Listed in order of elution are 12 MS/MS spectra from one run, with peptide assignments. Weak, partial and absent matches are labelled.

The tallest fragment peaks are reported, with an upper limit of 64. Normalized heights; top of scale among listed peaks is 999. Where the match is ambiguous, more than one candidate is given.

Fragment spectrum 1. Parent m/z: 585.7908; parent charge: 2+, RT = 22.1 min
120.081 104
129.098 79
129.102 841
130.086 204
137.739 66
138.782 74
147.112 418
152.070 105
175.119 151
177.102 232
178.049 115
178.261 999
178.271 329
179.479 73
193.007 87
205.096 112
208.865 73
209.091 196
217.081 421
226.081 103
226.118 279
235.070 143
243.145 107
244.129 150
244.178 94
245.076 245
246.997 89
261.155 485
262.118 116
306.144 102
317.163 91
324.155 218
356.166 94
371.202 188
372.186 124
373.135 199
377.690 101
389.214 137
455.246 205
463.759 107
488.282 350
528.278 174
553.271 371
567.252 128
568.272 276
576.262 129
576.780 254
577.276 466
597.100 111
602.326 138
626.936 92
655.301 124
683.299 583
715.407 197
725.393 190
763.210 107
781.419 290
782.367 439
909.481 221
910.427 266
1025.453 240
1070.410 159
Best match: unassigned

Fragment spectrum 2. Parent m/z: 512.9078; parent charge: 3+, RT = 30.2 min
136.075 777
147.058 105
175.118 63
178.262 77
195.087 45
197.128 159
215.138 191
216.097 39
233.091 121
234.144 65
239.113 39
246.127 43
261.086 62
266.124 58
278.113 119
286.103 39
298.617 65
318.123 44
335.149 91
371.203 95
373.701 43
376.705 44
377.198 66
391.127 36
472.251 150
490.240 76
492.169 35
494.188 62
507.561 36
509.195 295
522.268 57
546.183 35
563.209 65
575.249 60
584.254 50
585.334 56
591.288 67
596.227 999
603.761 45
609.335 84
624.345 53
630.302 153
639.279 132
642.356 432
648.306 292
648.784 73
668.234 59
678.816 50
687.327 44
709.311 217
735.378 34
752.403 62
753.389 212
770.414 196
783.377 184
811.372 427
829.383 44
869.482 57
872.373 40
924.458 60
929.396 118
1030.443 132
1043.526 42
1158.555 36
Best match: YNTDC(+71.04)VQGLTHSK (confidence 90%)
Matched peaks: 234.14 y2, 371.20 y3, 472.25 y4, 585.33 y5, 642.36 y6, 770.41 y7, 869.48 y8, 1043.53 y9, 522.27 y9²⁺, 1158.56 y10, 630.30 y11²⁺, 687.33 y12²⁺, 278.11 b2, 494.19 b4, 668.23 b5, 624.35 y6-H2O, 752.40 y7-H2O, 753.39 y7-NH3, 376.71 y7-H2O²⁺, 377.20 y7-NH3²⁺, 678.82 y12-NH3²⁺, 261.09 b2-NH3, 391.13 TDC(+71.04) internal, 136.08 immonium Y

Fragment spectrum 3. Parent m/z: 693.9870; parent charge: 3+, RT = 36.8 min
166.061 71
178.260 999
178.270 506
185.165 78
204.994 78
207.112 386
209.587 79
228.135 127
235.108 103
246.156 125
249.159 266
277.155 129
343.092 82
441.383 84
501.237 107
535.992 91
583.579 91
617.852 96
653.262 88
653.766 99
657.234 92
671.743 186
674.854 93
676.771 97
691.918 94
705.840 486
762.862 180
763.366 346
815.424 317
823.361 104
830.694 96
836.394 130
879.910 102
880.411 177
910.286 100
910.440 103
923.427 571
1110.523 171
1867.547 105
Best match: AYSSFNPAMSNPNR(+14.02)PPC(+57.02)R (confidence 30%)
Matched peaks: 705.84 y12²⁺, 762.86 y13²⁺, 836.39 y14²⁺, 879.91 y15²⁺, 923.43 y16²⁺, 235.11 b2, 653.26 b6-NH3, 207.11 a2, 880.41 y15²⁺ 13C

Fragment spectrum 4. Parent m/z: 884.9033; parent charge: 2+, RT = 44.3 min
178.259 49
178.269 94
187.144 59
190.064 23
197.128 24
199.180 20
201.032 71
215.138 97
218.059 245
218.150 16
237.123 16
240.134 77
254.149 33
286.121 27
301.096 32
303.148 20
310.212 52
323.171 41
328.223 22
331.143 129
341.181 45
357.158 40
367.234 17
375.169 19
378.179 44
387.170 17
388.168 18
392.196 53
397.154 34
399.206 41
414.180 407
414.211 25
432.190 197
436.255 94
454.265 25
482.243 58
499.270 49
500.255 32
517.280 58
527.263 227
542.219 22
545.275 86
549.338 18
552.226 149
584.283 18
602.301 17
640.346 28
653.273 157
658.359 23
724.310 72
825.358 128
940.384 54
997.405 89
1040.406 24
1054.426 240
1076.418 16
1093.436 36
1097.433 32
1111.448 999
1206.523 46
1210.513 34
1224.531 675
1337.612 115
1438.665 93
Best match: GC(+57.02)ITIIGGGDTATC(+57.02)C(+71.04)AK (confidence 75%)
Matched peaks: 218.15 y2, 392.20 y3, 552.23 y4, 653.27 y5, 724.31 y6, 825.36 y7, 940.38 y8, 997.41 y9, 1054.43 y10, 1111.45 y11, 1224.53 y12, 1337.61 y13, 1438.67 y14, 218.06 b2, 331.14 b3, 432.19 b4, 545.28 b5, 658.36 b6, 375.17 y3-NH3, 1093.44 y11-H2O, 1206.52 y12-H2O, 414.18 b4-H2O, 527.26 b5-H2O, 640.35 b6-H2O, 190.06 a2, 303.15 a3, 517.28 a5, 187.14 IT-CO internal, 197.13 IT-H2O internal, 215.14 IT internal, 310.21 ITI-H2O internal, 328.22 ITI internal

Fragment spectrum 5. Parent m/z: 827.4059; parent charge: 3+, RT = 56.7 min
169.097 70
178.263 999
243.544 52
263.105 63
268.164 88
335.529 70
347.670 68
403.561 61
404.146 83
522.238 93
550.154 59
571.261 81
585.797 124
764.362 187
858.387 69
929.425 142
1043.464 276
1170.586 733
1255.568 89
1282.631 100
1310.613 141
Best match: RGNAGDC(+71.04)LANPAVPWGQGVEIER (confidence 40%)
Matched peaks: 1170.59 y10, 585.80 y10²⁺, 571.26 b6, 858.39 b8, 929.43 b9, 1043.46 b10, 522.24 b10²⁺, 1310.61 b13, 1282.63 a13, 169.10 PA internal, 268.16 PAV internal

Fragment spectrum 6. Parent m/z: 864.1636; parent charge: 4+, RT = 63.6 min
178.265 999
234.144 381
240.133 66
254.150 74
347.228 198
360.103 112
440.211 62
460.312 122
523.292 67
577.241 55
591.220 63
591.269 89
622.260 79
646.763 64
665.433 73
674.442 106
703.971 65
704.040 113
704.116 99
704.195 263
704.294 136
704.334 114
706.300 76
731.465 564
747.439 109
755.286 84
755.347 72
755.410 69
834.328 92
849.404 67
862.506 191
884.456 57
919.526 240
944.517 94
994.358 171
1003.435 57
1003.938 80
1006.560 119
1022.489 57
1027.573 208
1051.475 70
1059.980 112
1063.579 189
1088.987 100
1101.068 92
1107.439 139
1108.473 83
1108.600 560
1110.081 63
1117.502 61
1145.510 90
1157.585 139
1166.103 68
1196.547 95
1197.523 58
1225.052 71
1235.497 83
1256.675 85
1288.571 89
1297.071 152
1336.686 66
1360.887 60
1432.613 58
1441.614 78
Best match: KEAESC(+57.02)D(+14.02)C(+57.02)LQGFQLTHSLGGGTGSGMGTLLISK (confidence 40%); KE(+14.02)AESC(+57.02)DC(+57.02)LQGFQLTHSLGGGTGSGMGTLLISK (confidence 20%); KEAE(+14.02)SC(+57.02)DC(+57.02)LQGFQLTHSLGGGTGSGMGTLLISK (confidence 20%); K(+14.02)EAESC(+57.02)DC(+57.02)LQGFQLTHSLGGGTGSGMGTLLISK (confidence 5%)
Matched peaks, taking the likeliest candidate: 234.14 y2, 347.23 y3, 460.31 y4, 674.44 y6, 731.47 y7, 862.51 y8, 919.53 y9, 1006.56 y10, 1063.58 y11, 1110.08 y23²⁺, 834.33 b7, 994.36 b8, 1107.44 b9, 1235.50 b10, 646.76 b11²⁺, 1003.44 b17²⁺, 1059.98 b18²⁺, 1145.51 b21²⁺, 523.29 y11-H2O²⁺, 1101.07 y23-H2O²⁺, 240.13 b2-H2O, 440.21 b4-H2O, 1051.48 b18-NH3²⁺, 1432.61 b28-NH3²⁺, 1003.94 b17²⁺ 13C

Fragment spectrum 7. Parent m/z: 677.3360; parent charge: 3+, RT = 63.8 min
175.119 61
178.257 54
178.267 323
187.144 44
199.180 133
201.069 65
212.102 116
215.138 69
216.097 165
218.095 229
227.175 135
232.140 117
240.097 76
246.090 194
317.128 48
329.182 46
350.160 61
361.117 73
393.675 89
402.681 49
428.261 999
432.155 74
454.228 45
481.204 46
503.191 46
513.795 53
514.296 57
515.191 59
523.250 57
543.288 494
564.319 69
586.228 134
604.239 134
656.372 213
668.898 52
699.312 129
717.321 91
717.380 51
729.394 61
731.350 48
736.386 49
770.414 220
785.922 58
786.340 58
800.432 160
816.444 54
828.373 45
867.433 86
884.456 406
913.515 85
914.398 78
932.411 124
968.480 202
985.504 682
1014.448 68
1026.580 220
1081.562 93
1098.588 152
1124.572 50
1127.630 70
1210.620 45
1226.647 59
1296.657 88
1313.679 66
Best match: AC(+71.04)ADATLSQITNNIDPVGR (confidence 75%)
Matched peaks: 175.12 y1, 232.14 y2, 428.26 y4, 543.29 y5, 656.37 y6, 770.41 y7, 884.46 y8, 985.50 y9, 1098.59 y10, 1226.65 y11, 1313.68 y12, 246.09 b2, 317.13 b3, 432.16 b4, 503.19 b5, 604.24 b6, 717.32 b7, 932.41 b9, 867.43 y8-NH3, 968.48 y9-NH3, 1081.56 y10-NH3, 1296.66 y12-NH3, 586.23 b6-H2O, 699.31 b7-H2O, 786.34 b8-H2O, 914.40 b9-H2O, 218.10 a2, 187.14 TL-CO internal, 215.14 TL internal, 216.10 SQ internal, 329.18 LSQ internal, 361.12 C(+71.04)AD internal

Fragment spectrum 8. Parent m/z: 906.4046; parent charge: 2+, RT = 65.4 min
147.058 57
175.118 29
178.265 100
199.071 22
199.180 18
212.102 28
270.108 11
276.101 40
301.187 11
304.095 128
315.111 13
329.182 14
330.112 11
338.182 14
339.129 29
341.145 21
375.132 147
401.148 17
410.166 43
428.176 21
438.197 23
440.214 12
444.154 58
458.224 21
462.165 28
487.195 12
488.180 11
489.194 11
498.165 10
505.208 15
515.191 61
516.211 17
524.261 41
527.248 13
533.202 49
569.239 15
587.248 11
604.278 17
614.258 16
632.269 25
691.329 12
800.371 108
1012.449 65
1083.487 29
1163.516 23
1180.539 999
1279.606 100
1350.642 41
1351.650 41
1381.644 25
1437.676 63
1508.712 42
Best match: C(+57.02)E(+14.02)ASAVPAPDFEWYR (confidence 90%)
Matched peaks: 175.12 y1, 338.18 y2, 524.26 y3, 1083.49 y8, 1180.54 y9, 1279.61 y10, 1350.64 y11, 1437.68 y12, 1508.71 y13, 304.10 b2, 375.13 b3, 462.17 b4, 533.20 b5, 632.27 b6, 1163.52 y9-NH3, 444.15 b4-H2O, 515.19 b5-H2O, 614.26 b6-H2O, 276.10 a2, 505.21 a5, 604.28 a6, 329.18 ASAV internal, 489.19 PDFE internal, 1351.65 y11 13C

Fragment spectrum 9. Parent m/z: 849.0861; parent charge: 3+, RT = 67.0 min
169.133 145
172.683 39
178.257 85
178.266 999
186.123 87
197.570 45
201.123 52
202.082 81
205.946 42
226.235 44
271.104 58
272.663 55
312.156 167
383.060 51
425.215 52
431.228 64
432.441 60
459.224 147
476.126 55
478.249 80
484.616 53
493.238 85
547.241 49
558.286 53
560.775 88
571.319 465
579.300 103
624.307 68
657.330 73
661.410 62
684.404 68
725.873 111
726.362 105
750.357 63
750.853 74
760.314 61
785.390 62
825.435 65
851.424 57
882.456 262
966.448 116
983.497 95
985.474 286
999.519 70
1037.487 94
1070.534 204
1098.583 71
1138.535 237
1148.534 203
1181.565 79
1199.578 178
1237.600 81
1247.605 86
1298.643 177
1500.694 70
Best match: IK(+57.02)WGDAGAEYVVESTGVFTTTEK (confidence 50%); (+57.02)-IKWGDAGAEYVVESTGVFTTTEK (confidence 15%); IKWGD(+57.02)AGAEYVVESTGVFTTTEK (confidence 5%)
Matched peaks, taking the likeliest candidate: 478.25 y4, 579.30 y5, 726.36 y6, 825.44 y7, 882.46 y8, 983.50 y9, 1070.53 y10, 1199.58 y11, 1298.64 y12, 657.33 b5, 785.39 b7, 985.47 b9, 493.24 b9²⁺, 1148.53 b10, 1247.61 b11, 624.31 b11²⁺, 1181.57 y11-H2O

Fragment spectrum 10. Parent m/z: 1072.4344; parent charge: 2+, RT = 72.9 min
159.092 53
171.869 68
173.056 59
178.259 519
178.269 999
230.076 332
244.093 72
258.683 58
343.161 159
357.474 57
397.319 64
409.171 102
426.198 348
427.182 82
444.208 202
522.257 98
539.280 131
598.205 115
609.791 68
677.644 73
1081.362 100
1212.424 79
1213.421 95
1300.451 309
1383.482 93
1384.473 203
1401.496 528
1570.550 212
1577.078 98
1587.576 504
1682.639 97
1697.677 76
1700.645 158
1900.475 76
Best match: DNLTLWTSDQQDEEAGEGN, carrying a sodium ion in place of a proton (+21.982 Da) at an undetermined site (confidence 90%)
Matched peaks: 598.21 y6, 1213.42 y11, 1300.45 y12, 1401.50 y13, 1587.58 y14, 1700.65 y15, 230.08 b2, 343.16 b3, 444.21 b4, 1697.68 b14, 173.06 y2-NH3, 1081.36 y10-NH3, 1383.48 y13-H2O, 1384.47 y13-NH3, 1570.55 y14-NH3, 1682.64 y15-H2O, 426.20 b4-H2O, 427.18 b4-NH3, 539.28 b5-H2O, 244.09 DQ internal, 159.09 immonium W

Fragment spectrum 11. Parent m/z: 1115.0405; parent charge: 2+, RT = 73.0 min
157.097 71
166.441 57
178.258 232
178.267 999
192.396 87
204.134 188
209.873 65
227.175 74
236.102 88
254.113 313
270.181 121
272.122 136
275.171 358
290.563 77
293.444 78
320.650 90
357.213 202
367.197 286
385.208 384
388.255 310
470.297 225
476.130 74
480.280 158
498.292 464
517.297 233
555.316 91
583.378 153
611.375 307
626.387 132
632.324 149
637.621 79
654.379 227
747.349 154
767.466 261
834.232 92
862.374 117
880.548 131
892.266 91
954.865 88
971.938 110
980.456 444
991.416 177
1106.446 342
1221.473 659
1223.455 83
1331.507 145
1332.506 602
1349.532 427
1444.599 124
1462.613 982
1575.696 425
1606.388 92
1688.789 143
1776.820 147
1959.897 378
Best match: GVIPSSLLLQDDEDDDELAGK (confidence 75%)
Matched peaks: 204.13 y2, 275.17 y3, 388.26 y4, 517.30 y5, 632.32 y6, 747.35 y7, 862.37 y8, 991.42 y9, 1106.45 y10, 1221.47 y11, 1349.53 y12, 1462.61 y13, 1575.70 y14, 1688.79 y15, 1959.90 y18, 980.46 y18²⁺, 157.10 b2, 270.18 b3, 654.38 b7, 767.47 b8, 880.55 b9, 1332.51 y12-NH3, 1444.60 y13-H2O, 971.94 y18-NH3²⁺, 626.39 a7, 227.18 LL internal, 254.11 PSS-H2O internal, 272.12 PSS internal, 385.21 IPSS internal, 498.29 PSSLL internal, 611.38 PSSLLL internal

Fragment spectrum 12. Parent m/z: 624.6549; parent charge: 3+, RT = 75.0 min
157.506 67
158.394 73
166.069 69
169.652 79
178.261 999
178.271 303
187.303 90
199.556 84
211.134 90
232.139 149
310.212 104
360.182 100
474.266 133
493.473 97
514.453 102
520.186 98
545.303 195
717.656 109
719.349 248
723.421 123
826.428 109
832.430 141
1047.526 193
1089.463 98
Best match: GEETPVIVGSALC(+71.04)ALEGR (confidence 40%)
Matched peaks: 232.14 y2, 474.27 y4, 545.30 y5, 719.35 y6, 360.18 y6²⁺, 832.43 y7, 1047.53 y10, 310.21 PVI internal

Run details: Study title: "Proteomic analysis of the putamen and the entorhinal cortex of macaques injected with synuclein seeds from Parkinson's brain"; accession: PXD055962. Sample details: organism: Papio (baboon). Protein cleavage by trypsin. Recorded with HCD fragmentation (instrument: Orbitrap Fusion Lumos).